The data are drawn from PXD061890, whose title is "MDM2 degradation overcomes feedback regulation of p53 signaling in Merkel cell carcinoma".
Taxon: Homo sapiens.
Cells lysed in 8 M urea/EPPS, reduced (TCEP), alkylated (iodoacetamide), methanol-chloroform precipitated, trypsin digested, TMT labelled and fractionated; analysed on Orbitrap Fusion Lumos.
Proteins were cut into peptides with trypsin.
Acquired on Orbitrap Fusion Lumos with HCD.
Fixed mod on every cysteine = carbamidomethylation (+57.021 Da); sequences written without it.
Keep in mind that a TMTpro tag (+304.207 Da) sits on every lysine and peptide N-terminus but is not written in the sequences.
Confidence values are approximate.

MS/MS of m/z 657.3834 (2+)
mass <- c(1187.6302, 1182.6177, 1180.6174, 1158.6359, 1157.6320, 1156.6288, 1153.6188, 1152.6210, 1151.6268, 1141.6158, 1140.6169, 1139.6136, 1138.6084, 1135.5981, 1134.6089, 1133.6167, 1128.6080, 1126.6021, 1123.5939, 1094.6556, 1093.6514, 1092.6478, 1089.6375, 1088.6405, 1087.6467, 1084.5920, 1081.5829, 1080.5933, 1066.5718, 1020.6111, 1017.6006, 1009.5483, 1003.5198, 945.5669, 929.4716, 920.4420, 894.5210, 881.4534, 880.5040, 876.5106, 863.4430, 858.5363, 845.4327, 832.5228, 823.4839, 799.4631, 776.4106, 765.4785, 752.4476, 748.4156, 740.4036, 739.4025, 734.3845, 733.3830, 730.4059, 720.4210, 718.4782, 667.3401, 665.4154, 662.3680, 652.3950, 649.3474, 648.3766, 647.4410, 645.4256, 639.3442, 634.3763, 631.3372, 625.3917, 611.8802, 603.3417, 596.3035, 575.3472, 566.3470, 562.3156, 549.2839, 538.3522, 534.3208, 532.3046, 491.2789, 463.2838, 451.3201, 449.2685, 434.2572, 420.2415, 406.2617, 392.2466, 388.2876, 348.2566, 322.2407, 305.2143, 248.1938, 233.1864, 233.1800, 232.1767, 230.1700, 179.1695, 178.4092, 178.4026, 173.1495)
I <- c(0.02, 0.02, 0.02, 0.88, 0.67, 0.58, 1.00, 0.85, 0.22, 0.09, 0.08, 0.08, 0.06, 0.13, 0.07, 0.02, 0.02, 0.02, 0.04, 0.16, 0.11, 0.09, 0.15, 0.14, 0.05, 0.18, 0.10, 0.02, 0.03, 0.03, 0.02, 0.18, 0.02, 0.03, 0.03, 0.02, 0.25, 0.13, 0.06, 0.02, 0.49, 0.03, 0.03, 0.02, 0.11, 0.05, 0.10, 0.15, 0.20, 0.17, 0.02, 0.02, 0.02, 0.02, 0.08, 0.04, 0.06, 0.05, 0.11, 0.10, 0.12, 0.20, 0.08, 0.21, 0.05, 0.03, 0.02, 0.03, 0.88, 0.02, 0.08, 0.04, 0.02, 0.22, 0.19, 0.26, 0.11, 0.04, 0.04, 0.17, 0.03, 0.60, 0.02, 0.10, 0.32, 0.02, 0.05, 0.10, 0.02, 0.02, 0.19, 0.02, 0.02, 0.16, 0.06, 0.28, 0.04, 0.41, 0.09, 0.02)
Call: DAASVDK
Posterior probability: 99%
Other possibilities: none
Modifications: only the fixed ones | Elemental formula: C44[13C]14H98N10[15N]4O19 | Calculated mass: 1312.7484 Da | Intensity explained: 26% | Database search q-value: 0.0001 | Protein match: Heterogeneous nuclear ribonucleoprotein D-like (HNRNPDL, O14979) | Species: Homo sapiens | Precursor neutral mass: 1312.752 Da | Residues the ladder does not order: none
Peak assignments: intact tag 305.2143; a1 392.2466; b1 420.2415; y1 451.3201; a2 463.2838; b2 491.2789; a3 534.3208; b3 562.3156; y2 566.3470; b4-H2O 631.3372; precursor-H2O^2+ 648.3766; b4 649.3474; y3 665.4154; a5 720.4210; b5-H2O 730.4059; b5 748.4156; y4 752.4476; y5 823.4839; b6-H2O 845.4327; b6 863.4430; y6-H2O 876.5106; y6 894.5210